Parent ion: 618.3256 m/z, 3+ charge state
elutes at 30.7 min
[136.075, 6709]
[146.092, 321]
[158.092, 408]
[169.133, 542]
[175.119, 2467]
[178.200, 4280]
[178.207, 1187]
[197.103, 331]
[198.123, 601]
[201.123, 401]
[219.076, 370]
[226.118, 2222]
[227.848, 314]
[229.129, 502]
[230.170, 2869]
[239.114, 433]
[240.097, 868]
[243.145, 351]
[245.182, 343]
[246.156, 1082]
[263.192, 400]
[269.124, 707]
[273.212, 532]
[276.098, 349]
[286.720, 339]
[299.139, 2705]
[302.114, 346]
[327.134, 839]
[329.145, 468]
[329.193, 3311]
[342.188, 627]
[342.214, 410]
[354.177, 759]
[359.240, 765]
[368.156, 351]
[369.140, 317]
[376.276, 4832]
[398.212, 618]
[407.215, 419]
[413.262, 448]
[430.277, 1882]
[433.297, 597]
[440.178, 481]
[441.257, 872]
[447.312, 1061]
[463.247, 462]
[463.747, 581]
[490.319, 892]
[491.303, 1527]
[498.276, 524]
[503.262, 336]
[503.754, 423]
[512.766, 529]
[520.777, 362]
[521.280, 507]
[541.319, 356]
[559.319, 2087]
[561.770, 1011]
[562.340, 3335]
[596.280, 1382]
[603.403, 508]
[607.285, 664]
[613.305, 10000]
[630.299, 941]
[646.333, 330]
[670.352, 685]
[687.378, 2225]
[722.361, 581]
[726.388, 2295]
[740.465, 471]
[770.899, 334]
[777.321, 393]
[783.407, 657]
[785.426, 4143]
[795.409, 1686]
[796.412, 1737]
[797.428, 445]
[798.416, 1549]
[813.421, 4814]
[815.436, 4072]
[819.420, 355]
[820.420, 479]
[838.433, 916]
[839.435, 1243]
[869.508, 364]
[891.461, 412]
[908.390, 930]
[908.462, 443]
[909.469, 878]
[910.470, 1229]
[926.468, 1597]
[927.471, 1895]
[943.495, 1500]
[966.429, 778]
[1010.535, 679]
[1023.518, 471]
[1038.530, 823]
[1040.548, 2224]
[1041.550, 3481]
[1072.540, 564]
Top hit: RGQVGDLSPQQQEALAR
Confidence: 99%
Also possible: -
Mods: none
Formula: C76H129N27O27
Monoisotopic mass: 1851.9551 Da
Error: -0.1 ppm
Matched intensity: 50%
Cleavages seen: 15 of 16
Source protein: SEC14-like protein 4 (Sec14l4, Q8R0F9)
Species: Mus musculus
Measured neutral mass: 1851.955 Da
Order not fixed by the main ion series: R1-G2
Labelled peaks: 175.119 = y1, 246.156 = y2, 359.240 = y3, 430.277 = y4, 559.319 = y5, 687.378 = y6, 815.436 = y7, 943.495 = y8, 1040.548 = y9, 520.777 = y9 2+, 820.420 = y15 2+, 342.188 = b3, 441.257 = b4, 498.276 = b5, 613.305 = b6, 726.388 = b7, 813.421 = b8, 407.215 = b8 2+, 910.470 = b9, 1038.530 = b10, 158.092 = y1-NH3, 229.129 = y2-NH3, 342.214 = y3-NH3, 670.352 = y6-NH3, 797.428 = y7-H2O, 798.416 = y7-NH3, 926.468 = y8-NH3, 463.247 = y8-H2O 2+, 1023.518 = y9-NH3, 197.103 = b2-NH3, 596.280 = b6-NH3, 795.409 = b8-H2O, 398.212 = b8-H2O 2+, 413.262 = a4, 785.426 = a8, 1010.535 = a10, 198.123 = internal PQ-CO, 201.123 = internal LS, 226.118 = internal PQ, 329.145 = internal QEA, 354.177 = internal PQQ, 796.412 = b8-H2O M+1

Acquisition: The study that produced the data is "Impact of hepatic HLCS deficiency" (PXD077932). The specimen is from Mus musculus. Conditions of this sample: run type: fraction series; material: liver; genotype: Hlcs floxed; time: 24 h fasted; tmt mix: eGFP-injected control and iCre-injected Hlcs liver knockout; fraction: 22. Peptides were generated by digestion with trypsin. The measurements used Orbitrap Fusion Lumos as the mass spectrometer and HCD for fragmentation.